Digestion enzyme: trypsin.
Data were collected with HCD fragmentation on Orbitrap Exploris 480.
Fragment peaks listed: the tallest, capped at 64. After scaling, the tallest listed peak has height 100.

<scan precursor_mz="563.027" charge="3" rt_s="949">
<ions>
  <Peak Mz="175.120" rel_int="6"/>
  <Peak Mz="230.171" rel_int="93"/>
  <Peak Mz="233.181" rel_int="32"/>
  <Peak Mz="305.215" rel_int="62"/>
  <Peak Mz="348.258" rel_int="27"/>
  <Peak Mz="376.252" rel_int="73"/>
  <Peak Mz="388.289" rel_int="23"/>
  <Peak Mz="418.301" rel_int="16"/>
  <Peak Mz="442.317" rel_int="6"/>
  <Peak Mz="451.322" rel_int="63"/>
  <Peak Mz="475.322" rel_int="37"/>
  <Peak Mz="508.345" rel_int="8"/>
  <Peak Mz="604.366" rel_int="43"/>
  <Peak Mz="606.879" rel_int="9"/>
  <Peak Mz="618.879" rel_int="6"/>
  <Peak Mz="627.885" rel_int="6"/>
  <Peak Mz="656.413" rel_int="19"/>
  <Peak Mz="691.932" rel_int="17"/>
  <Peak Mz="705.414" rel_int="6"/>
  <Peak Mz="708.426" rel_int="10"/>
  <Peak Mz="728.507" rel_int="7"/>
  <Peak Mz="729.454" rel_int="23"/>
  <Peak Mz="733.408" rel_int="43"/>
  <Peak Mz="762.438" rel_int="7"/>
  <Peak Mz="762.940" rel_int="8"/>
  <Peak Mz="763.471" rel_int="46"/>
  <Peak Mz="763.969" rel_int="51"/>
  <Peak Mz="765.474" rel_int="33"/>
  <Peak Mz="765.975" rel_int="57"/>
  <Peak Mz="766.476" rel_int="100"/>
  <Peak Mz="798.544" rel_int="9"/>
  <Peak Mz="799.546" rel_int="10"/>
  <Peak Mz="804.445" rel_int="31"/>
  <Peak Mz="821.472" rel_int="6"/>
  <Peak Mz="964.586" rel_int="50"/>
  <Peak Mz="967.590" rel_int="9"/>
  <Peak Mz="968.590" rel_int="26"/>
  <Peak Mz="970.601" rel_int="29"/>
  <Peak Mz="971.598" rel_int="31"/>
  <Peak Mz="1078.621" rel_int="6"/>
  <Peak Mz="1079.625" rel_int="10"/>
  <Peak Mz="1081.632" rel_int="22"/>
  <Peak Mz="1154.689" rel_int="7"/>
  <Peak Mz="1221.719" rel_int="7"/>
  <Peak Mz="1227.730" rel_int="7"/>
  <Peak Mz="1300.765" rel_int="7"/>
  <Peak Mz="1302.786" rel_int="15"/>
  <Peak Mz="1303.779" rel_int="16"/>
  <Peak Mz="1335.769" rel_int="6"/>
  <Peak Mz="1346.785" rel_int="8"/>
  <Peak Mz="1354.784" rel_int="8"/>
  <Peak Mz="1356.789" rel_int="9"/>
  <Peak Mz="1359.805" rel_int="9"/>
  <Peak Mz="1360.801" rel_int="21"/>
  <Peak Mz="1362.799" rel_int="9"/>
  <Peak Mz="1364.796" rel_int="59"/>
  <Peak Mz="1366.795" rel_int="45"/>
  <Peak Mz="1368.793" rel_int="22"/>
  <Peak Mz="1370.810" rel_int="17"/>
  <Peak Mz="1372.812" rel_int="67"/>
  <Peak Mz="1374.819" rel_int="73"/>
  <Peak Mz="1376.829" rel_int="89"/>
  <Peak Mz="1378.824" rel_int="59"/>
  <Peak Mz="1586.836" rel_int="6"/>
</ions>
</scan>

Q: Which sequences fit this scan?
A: {"[TMTpro]-AVEEAK[TMTpro]K[TMTpro]": "99%"}

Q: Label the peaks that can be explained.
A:
m/z 451.322: y1
m/z 442.317: y2^2+
m/z 606.879: y5^2+
m/z 656.413: y6^2+
m/z 376.252: b1
m/z 475.322: b2
m/z 604.366: b3
m/z 733.408: b4
m/z 804.445: b5
m/z 618.879: b6^2+
m/z 348.258: a1
m/z 705.414: a4
m/z 762.438: int EEAK[TMTpro]
m/z 305.215: tag ion

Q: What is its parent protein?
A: Alpha-aminoadipic semialdehyde dehydrogenase (Aldh7a1, Q9DBF1), residues 384 to 390.

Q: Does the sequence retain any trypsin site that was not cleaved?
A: Missed cleavage count: 1; located after K6.

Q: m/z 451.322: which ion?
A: m/z 451.322: y1, the last residue (K), charge 1+.